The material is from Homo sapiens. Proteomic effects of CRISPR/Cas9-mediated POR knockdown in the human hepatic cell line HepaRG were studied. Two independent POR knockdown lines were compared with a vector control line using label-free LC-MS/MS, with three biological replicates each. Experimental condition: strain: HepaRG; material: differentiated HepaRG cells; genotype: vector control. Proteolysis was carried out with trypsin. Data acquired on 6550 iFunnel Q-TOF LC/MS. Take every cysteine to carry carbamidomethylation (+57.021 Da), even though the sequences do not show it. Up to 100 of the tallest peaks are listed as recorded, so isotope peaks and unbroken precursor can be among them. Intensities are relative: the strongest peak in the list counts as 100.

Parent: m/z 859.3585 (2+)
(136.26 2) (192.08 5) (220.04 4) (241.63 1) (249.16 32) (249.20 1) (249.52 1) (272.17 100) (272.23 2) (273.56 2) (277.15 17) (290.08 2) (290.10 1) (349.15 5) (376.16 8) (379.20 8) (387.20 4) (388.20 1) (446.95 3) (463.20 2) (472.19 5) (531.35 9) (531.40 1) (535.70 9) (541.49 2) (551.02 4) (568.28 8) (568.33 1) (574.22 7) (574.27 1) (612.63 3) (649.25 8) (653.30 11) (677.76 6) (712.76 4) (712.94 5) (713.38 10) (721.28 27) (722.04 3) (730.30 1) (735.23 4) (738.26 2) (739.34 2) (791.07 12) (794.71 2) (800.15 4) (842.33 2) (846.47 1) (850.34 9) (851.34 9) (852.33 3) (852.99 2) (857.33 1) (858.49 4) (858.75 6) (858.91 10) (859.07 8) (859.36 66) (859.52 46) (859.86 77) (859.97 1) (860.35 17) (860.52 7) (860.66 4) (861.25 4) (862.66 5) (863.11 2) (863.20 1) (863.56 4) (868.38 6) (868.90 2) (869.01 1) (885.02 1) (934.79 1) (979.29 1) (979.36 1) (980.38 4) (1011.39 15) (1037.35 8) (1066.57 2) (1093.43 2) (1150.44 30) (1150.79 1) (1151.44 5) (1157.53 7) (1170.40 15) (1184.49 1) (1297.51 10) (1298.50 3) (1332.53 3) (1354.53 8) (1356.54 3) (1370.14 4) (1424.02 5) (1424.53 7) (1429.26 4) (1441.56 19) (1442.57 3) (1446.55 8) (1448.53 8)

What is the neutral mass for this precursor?
Computed: 1716.702 Da. Method: (m/z − 1.00728) × 2.

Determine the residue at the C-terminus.
R (arginine).

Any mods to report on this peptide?
No.

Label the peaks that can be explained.
249.16 a2, 272.17 y2, 277.15 b2, 349.15 internal-SGFG, 387.20 y3, 388.20 y3 iso1, 568.28 b5, 649.25 y11²⁺, 677.76 y12²⁺, 712.76 y13-NH3²⁺, 721.28 y13²⁺, 739.34 b7, 850.34 y7, 851.34 b8-NH3, 859.36 p²⁺, 859.86 p²⁺ iso1, 868.38 b8, 979.36 y8, 1011.39 b9-NH3, 1093.43 y9, 1150.44 y10, 1151.44 y10 iso1, 1297.51 y11, 1354.53 y12, 1441.56 y13, 1442.57 y13 iso1, 1446.55 b13

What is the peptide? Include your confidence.
YISGFGNECSSEDPR - 99%

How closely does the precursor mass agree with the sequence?
Theoretical m/z 859.3598; mass error -1.5 ppm.

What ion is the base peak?
You are looking at y2 at m/z 272.17, which corresponds to the last 2 residues (PR), charge 1+.

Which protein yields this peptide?
Homogentisate 1,2-dioxygenase (HGD, Q93099), residues 6 to 20.

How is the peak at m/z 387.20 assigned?
m/z 387.20 = y3; the last 3 residues (DPR), charge 1+.